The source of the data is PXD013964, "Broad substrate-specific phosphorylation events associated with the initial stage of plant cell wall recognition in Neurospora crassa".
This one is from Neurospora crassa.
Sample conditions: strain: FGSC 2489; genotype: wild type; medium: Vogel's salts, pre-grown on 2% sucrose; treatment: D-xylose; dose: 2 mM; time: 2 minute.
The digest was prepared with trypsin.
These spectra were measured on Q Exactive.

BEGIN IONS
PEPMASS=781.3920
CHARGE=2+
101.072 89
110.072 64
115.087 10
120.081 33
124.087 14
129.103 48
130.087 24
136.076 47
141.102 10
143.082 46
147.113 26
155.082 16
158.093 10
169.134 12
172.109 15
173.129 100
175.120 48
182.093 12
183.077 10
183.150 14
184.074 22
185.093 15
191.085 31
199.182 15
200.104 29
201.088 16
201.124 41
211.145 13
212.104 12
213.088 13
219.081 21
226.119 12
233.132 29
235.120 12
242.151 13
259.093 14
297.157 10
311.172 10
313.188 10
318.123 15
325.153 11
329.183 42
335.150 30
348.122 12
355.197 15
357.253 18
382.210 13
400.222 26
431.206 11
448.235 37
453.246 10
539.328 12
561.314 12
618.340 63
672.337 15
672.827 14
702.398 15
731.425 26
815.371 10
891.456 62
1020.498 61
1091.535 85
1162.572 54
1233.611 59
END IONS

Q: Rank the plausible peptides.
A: SLQAAAEC[+57.0215]LGIIC[+57.0215]R
Assignment confidence: 0.99

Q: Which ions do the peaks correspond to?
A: 175.120 y1 | 335.150 y2 | 448.235 y3 | 561.314 y4 | 618.340 y5 | 731.425 y6 | 891.456 y7 | 1020.498 y8 | 1091.535 y9 | 1162.572 y10 | 1233.611 y11 | 201.124 b2 | 329.183 b3 | 400.222 b4 | 158.093 y1-NH3 | 318.123 y2-NH3 | 431.206 y3-NH3 | 672.337 y12-H2O(2+) | 672.827 y12-NH3(2+) | 311.172 b3-H2O | 382.210 b4-H2O | 453.246 b5-H2O | 173.129 a2 | 115.087 int. AA-CO | 143.082 int. AA | 172.109 int. QA-CO | 183.077 int. AE-H2O | 200.104 int. QA | 201.088 int. AE | 242.151 int. LQ | 313.188 int. LQA | 101.072 immonium Q

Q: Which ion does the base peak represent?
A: The ion at m/z 173.129 is a2, corresponding to the first 2 residues (SL), charge 1+, minus CO.

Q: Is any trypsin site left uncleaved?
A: No, none.

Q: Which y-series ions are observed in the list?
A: y1, y2, y3, y4, y5, y6, y7, y8, y9, y10 and y11.